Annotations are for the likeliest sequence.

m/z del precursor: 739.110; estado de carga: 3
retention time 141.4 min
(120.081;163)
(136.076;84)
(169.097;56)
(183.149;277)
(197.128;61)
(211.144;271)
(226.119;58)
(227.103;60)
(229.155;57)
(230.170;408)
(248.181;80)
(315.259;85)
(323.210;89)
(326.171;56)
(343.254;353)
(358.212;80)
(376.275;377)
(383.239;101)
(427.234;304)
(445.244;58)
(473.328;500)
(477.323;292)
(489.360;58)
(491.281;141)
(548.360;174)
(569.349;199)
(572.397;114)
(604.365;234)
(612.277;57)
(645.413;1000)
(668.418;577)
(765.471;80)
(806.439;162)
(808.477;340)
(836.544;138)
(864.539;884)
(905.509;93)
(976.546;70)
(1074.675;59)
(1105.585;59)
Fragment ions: y1 +K[TMT6plex] = 376.275, y2 +T = 477.323, y3 +A = 548.360, y4 +P = 645.413, y4++ = 323.210, y5 +Y = 808.477, b1 +[TMT6plex]-I = 343.254, b3 +PE = 569.349, b4 +V = 668.418, b5 +P = 765.471, b6 +V = 864.539, b8 +PL = 1074.675, a1 = 315.259, a6 = 836.544, int. PA = 169.097, int. PL-CO = 183.149, int. VP = 197.128, int. PL = 211.144, int. PE = 227.103, int. PEV = 326.171, int. PLF = 358.212, int. PLFS = 445.244, imm F = 120.081, imm Y = 136.076, intact tag = 230.170
Candidate sequences: {"[TMT6plex]-IPEVPVPLFSVYPATK[TMT6plex]": "high"}
Modified residues: a TMT 6/10/11-plex tag on the N-terminus and a TMT 6/10/11-plex tag on K16 | Chemical formula: C102[13C]8H173N19[15N]2O26 | Theoretical neutral mass: 2214.3070 Da | Bonds covered: 11 of 15 | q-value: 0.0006 | Source protein: GH05294p (rdhB, Q9VD30) | Protein's organism: Drosophila melanogaster | Order not fixed by the main ion series: P2-E3, P7-L8, F9-V11

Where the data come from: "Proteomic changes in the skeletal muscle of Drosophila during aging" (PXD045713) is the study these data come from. The sample analysed here came from Drosophila melanogaster. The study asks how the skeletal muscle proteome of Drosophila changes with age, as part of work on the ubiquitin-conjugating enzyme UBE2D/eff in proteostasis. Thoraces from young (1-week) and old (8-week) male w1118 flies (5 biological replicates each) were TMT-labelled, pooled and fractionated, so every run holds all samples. Sample details: run type: fraction series; strain: w1118; material: thorax (skeletal muscle), male; mixed conditions: age 1 week and 8 weeks; fraction: 14. Proteolytic enzyme: trypsin. MS2 spectra: HCD, acquired on Orbitrap Fusion.